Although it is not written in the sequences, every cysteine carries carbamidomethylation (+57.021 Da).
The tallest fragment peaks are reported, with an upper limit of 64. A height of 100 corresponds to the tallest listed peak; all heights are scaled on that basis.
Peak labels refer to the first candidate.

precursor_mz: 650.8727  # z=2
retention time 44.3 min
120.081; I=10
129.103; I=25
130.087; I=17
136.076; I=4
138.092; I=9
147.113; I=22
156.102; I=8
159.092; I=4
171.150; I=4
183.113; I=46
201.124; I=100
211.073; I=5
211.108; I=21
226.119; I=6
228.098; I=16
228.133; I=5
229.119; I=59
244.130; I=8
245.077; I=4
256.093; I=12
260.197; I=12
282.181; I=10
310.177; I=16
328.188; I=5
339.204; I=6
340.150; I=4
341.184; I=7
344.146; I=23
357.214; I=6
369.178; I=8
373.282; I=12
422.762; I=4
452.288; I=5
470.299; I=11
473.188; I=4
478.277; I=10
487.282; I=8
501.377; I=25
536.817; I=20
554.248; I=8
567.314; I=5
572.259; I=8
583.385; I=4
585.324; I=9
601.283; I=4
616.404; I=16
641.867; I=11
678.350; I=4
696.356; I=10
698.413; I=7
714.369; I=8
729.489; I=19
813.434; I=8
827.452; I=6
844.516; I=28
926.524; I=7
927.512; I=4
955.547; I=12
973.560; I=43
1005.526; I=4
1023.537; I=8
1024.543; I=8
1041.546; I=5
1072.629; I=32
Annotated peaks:
mz,ion
147.11,y1 +K
260.20,y2 +L
373.28,y3 +L
501.38,y4 +K
616.40,y5 +N(deam)
729.49,y6 +I
844.52,y7 +D
422.76,y7++
973.56,y8 +E
487.28,y8++
1072.63,y9 +V
536.82,y9++
229.12,b2 +EV
328.19,b3 +V
572.26,b5 +ED
1041.55,b9
129.10,y1-H2O
130.09,y1-NH3
955.55,y8-H2O
478.28,y8-H2O++
211.11,b2-H2O
310.18,b3-H2O
554.25,b5-H2O
1023.54,b9-H2O
201.12,a2
641.87,precursor-H2O++
244.13,N(deam)K internal
245.08,ED internal
344.15,VED internal
357.21,IN(deam)K internal
470.30,IN(deam)KL internal
473.19,EDIN(deam) internal
1024.54,b9-H2O isotope
Best candidate: EVVEDIN(deam)KLLK
Match confidence: very strong, 99%
Modifications: deamidation on N7 | Elemental formula: C58H101N13O20 | Calculated mass: 1299.7286 Da | Precursor mass error: +1.7 ppm | Share of listed intensity explained: 71% | Protein's organism: Homo sapiens | Measured neutral mass: 1299.731 Da

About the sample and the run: In terms of species, the sample is from Homo sapiens. The digest was prepared with trypsin. Fragmentation | HCD.